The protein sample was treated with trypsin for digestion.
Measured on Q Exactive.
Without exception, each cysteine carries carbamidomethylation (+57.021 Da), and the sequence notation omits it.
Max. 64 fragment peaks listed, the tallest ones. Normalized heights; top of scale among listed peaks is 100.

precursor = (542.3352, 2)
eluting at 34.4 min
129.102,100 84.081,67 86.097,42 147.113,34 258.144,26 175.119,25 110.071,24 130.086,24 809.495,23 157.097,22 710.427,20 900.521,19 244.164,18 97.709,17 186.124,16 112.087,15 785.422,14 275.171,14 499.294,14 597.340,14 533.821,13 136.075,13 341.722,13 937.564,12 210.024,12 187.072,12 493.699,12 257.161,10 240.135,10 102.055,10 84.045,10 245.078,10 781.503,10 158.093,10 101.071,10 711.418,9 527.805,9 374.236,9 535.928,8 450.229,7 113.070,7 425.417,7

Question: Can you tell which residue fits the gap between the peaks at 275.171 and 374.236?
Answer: The residue matching the gap of 99.065 is valine (V), residue mass 99.068.

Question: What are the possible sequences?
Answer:
  IQRQAIVQK [95%]

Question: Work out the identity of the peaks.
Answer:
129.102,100[y1-H2O] 84.081,67[immonium K-NH3] 86.097,42[immonium L/I] 147.113,34[y1] 258.144,26[y2-NH3] 175.119,25[?] 110.071,24[?] 130.086,24[y1-NH3] 809.495,23[b7] 157.097,22[?] 710.427,20[b6] 900.521,19[?] 244.164,18[y4++] 97.709,17[?] 186.124,16[?] 112.087,15[immonium R-NH3] 785.422,14[?] 275.171,14[y2] 499.294,14[?] 597.340,14[b5] 533.821,13[parent-NH3++] 136.075,13[?] 341.722,13[?] 937.564,12[b8] 210.024,12[?] 187.072,12[?] 493.699,12[?] 257.161,10[y2-H2O] 240.135,10[?] 102.055,10[?] 84.045,10[immonium Q-NH3] 245.078,10[?] 781.503,10[a7] 158.093,10[?] 101.071,10[immonium Q] 711.418,9[?] 527.805,9[?] 374.236,9[y3] 535.928,8[?] 450.229,7[?] 113.070,7[?] 425.417,7[?]

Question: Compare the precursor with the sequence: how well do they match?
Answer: The m/z calculates to 542.3353, so the error is -0.2 ppm.

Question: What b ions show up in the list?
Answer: b5, b6, b7 and b8.